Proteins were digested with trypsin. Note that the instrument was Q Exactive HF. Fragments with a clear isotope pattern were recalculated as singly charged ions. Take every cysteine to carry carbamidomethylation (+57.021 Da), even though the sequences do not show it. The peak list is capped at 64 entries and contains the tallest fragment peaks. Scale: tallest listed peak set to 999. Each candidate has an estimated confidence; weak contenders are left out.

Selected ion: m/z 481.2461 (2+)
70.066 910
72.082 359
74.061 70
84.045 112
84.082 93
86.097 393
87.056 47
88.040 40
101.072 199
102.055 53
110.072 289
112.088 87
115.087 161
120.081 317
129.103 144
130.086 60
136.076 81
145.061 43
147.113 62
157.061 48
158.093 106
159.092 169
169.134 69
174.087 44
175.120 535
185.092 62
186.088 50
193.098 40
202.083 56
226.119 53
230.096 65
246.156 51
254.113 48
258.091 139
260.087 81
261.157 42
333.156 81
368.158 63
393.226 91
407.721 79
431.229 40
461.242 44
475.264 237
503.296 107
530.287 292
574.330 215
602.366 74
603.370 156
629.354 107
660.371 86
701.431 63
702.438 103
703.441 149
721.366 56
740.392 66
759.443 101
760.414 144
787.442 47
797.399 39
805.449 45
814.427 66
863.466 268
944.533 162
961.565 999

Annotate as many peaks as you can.
imm. V = 72.082; imm. T = 74.061; a1 = 87.056; imm. R-NH3 = 112.088; y1-NH3 = 158.093; imm. W = 159.092; a2 = 174.087; y1 = 175.120; b2 = 202.083; y2 = 246.156; y5 = 475.264; y6 = 574.330; y7 = 760.414

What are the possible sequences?
NSWVTGAAR (firm, 99%)

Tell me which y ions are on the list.
y1, y2, y5, y6 and y7.

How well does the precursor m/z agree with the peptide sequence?
m/z (calc) = 481.2461; error = -0.1 ppm.

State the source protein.
Helix-turn-helix domain-containing protein (SRIMR7_42485, A0ABY3ZEV0), residues 8 to 16.

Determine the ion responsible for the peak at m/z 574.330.
The peak at m/z 574.330 is y6: the last 6 residues (VTGAAR), charge 1+.